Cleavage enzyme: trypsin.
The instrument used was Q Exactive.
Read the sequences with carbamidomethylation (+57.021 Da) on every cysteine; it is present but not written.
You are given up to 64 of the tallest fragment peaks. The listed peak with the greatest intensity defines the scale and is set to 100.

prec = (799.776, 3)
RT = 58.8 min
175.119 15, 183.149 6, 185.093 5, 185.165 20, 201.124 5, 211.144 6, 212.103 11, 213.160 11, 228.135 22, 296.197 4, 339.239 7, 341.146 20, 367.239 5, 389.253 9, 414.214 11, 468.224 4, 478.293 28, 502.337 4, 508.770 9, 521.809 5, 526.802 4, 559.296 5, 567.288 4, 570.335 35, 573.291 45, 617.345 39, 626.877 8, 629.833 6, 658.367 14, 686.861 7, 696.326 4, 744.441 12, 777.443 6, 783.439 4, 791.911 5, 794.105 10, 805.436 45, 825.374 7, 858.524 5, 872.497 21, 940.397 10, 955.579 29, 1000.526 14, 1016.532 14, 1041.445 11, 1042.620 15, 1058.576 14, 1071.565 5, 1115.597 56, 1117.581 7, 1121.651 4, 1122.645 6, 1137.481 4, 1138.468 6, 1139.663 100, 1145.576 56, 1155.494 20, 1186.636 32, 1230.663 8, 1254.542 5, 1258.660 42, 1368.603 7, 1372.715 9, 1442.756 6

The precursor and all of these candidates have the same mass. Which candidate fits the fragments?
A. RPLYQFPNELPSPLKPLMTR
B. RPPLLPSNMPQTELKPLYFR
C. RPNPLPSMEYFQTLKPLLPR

(A)
Series b and y, matched ions: 18 for A, 1 for B and 1 for C.

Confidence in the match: confident, 99%
Peak labels: 1139.66 y10; 1145.58 b9; 805.44 b6; 573.29 b9(2+); 1258.66 b10; 617.35 y5; 570.34 y10(2+); 955.58 y8; 478.29 y8(2+); 341.15 int PNE; 175.12 y1; 658.37 b5; 1016.53 b8; 212.10 int PN; 794.11 parent-NH3(3+); 508.77 b8(2+); 626.88 y11(2+); 1230.66 a10; 1117.58 a9; 339.24 int PLK; 777.44 a6; 183.15 int PL-CO; 211.14 int PL; 629.83 b10(2+); 1442.76 b12; 1122.65 y10-NH3; 185.09 int PS; 858.52 y7; 521.81 y9(2+); 1121.65 y10-H2O
Probable co-eluting peptide: LNWAGWQNQITLR (2+, m/z 800.42): 228.14 b2; 389.25 y3; 414.21 b3; 502.34 y4; 744.44 y6; 872.50 y7; 1058.58 y8; 1115.60 y9; 1186.64 y10; 1372.72 y11